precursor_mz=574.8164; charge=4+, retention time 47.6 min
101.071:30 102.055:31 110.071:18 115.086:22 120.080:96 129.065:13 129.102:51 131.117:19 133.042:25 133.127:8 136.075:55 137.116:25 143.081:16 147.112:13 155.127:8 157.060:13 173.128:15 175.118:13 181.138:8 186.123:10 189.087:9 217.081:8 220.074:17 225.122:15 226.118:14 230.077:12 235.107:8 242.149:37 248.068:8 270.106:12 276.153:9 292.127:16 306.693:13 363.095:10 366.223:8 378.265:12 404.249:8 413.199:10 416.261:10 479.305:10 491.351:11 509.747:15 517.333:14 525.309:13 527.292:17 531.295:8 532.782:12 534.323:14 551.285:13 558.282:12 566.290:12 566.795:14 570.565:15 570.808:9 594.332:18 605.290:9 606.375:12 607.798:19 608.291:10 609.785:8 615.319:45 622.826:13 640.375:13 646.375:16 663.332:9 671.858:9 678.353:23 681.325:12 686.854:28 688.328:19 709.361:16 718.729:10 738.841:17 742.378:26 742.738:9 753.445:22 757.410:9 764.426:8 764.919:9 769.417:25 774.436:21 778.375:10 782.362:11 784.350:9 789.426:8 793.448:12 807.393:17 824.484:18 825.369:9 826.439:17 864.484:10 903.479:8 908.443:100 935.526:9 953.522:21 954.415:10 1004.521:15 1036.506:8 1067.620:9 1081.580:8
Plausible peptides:
1) AAIRDIEGKLPQTEQELKEK | 99%
PTMs: none; Chemical formula: C99H170N28O34; Cleavages seen: 16 of 19; Organism: Homo sapiens; Neutral mass: 2295.236 Da; Order taken from the database: I3-D5
Explained peaks: Q immonium at 101.071, E immonium at 102.055, a2 at 115.086, y1-18 at 129.102, b2 at 143.081, y1 at 147.112, y2 at 276.153, y3 at 404.249, y4 at 517.333, b10-18^2 at 525.309, b5 at 527.292, y9-17^2 at 558.282, y9^2 at 566.795, precursor-17^4 at 570.565, y10^2 at 615.319, b6 at 640.375, y5 at 646.375, y11^2 at 671.858, y18^3 at 718.729, y6-17 at 757.410, y13^2 at 764.426, b7 at 769.417, y6 at 774.436, b8 at 826.439, y7 at 903.479, y8 at 1004.521, b10 at 1067.620

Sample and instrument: The sample was prepared from Homo sapiens. The peptides result from digestion with trypsin. Acquired with HCD fragmentation.